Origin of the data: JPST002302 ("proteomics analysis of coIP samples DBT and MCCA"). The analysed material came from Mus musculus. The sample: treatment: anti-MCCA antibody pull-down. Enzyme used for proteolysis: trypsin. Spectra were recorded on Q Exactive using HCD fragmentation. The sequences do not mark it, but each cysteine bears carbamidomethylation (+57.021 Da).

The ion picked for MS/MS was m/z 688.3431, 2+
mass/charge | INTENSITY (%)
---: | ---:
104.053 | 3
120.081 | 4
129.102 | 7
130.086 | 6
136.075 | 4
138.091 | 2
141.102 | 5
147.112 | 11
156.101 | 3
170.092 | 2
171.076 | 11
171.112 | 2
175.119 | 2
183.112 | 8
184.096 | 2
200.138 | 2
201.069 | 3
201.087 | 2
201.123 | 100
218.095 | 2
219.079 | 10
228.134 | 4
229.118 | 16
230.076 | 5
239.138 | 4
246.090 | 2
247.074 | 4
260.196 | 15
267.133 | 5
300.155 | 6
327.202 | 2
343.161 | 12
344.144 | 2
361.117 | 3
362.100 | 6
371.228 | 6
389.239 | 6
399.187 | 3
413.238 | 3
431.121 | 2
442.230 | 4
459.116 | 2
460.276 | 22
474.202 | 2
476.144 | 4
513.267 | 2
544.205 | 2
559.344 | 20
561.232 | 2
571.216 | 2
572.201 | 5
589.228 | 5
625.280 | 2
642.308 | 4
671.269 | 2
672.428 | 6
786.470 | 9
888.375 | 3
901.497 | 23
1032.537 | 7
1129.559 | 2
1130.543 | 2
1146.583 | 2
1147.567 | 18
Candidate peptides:
#1 VEMN[Deamidated]ENVLGELK, moderate
#2 VEN[Deamidated]MENVLGELK, very low
#3 VEMNEN[Deamidated]VLGELK, very low
Species: Mus musculus
Neutral mass: 1374.672 Da
Fragment assignments (best match):
104.053 → imm M
129.102 → y1-H2O
130.086 → y1-NH3
147.112 → y1
171.112 → int LG
201.123 → a2
219.079 → int MN[Deamidated]-CO
229.118 → b2
247.074 → int MN[Deamidated]
260.196 → y2
300.155 → int LGE
327.202 → int NVL
343.161 → int ENV
371.228 → y3-H2O
389.239 → y3
413.238 → int LGEL
559.344 → y5
901.497 → y8
1129.559 → y10-H2O
1130.543 → y10-NH3
1147.567 → y10